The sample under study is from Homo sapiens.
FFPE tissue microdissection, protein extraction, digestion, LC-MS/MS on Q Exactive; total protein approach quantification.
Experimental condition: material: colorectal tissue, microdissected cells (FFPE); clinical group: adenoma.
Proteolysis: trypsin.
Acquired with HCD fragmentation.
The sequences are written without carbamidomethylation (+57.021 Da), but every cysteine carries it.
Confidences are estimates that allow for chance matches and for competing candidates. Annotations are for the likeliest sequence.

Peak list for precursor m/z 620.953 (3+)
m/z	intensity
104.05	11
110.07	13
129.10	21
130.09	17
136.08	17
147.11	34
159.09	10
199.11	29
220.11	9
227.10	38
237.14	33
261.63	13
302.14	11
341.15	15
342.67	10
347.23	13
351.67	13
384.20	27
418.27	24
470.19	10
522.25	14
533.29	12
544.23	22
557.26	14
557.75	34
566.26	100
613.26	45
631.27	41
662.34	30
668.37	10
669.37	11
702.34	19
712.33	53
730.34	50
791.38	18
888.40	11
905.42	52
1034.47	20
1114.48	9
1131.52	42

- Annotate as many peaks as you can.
  147.11 (y1), 347.23 (y3), 418.27 (y4), 533.29 (y5), 662.34 (y6), 791.38 (y7), 905.42 (y8), 1034.47 (y9), 1131.52 (y10), 566.26 (y10++), 237.14 (b2), 384.20 (b3), 544.23 (b4), 631.27 (b5), 730.34 (b6), 129.10 (y1-H2O), 130.09 (y1-NH3), 888.40 (y8-NH3), 557.26 (y10-H2O++), 557.75 (y10-NH3++), 613.26 (b5-H2O), 712.33 (b6-H2O), 702.34 (a6), 199.11 (int(PE-CO)), 227.10 (int(PE)), 341.15 (int(PEN)), 470.19 (int(PENE)), 110.07 (imm. H)

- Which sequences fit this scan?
    VHFCSVPENEEDASLK | 99%

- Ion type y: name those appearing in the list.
  y1, y3, y4, y5, y6, y7, y8, y9 and y10.